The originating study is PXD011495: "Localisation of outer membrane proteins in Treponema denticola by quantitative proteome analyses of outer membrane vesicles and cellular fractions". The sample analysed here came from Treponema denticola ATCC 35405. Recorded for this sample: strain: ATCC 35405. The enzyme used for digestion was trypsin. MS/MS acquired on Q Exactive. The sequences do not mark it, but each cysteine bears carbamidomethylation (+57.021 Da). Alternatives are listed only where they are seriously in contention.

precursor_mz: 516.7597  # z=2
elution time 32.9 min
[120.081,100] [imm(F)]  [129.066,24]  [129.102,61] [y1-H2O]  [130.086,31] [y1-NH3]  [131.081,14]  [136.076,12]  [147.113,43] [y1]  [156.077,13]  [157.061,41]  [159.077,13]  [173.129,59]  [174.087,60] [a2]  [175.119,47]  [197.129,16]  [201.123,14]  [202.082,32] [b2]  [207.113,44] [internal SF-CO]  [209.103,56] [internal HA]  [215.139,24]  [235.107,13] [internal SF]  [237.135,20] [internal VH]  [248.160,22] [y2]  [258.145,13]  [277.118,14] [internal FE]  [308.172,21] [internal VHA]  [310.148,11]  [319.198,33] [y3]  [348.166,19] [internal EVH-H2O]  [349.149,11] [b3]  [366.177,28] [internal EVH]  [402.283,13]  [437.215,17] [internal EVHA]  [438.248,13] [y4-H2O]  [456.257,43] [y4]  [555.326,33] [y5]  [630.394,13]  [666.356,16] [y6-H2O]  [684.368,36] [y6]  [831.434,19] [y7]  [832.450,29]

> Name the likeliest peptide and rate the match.
1. NSFEVHATK (prob. 99%)

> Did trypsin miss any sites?
None.